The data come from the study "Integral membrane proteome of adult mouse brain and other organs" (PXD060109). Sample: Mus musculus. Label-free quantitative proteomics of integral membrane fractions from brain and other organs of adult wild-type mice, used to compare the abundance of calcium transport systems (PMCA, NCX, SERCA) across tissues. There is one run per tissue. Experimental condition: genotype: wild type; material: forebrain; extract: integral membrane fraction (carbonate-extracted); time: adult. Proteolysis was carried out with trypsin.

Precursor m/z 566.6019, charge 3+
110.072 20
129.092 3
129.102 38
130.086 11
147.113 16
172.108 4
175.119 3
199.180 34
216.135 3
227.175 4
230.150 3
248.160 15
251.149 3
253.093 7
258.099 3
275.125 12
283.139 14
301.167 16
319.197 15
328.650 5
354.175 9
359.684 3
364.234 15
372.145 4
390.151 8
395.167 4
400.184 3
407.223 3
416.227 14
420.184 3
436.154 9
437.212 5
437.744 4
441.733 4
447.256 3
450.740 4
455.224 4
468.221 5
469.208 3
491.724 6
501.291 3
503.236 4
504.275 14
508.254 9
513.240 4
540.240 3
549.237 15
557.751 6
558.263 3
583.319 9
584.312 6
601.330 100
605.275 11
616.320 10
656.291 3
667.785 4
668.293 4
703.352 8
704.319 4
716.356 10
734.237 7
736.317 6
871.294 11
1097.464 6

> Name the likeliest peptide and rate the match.
1. LIHHDSKC[Trioxidation]DPGQATK [90%]

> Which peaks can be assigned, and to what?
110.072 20 immonium H
129.092 3 ?
129.102 38 y1-18
130.086 11 y1-17
147.113 16 y1
172.108 4 ?
175.119 3 ?
199.180 34 a2
216.135 3 int. SK
227.175 4 b2
230.150 3 y2-18
248.160 15 y2
251.149 3 b4^2+
253.093 7 int. HD
258.099 3 ?
275.125 12 int. HH
283.139 14 int. PGQ
301.167 16 y6^2+
319.197 15 y3
328.650 5 ?
354.175 9 int. PGQA
359.684 3 ?
364.234 15 b3
372.145 4 ?
390.151 8 int. HHD
395.167 4 ?
400.184 3 ?
407.223 3 b7-18^2+
416.227 14 b7^2+
420.184 3 ?
436.154 9 ?
437.212 5 ?
437.744 4 ?
441.733 4 ?
447.256 3 y4
450.740 4 ?
455.224 4 int. PGQAT
468.221 5 int. HDSK
469.208 3 ?
491.724 6 b8^2+
501.291 3 b4
503.236 4 int. IHHD
504.275 14 y5
508.254 9 ?
513.240 4 ?
540.240 3 ?
549.237 15 b9^2+
557.751 6 ?
558.263 3 ?
583.319 9 y6-18
584.312 6 ?
601.330 100 y6
605.275 11 ?
616.320 10 b5
656.291 3 ?
667.785 4 y12^2+
668.293 4 y12^2+ M+1
703.352 8 b6
704.319 4 ?
716.356 10 y7
734.237 7 ?
736.317 6 y13^2+
871.294 11 ?
1097.464 6 b9

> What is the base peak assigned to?
The peak at m/z 601.330 comes from y6, that is, the last 6 residues (PGQATK), charge 1+.

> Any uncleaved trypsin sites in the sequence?
Total missed: 1 (after K7).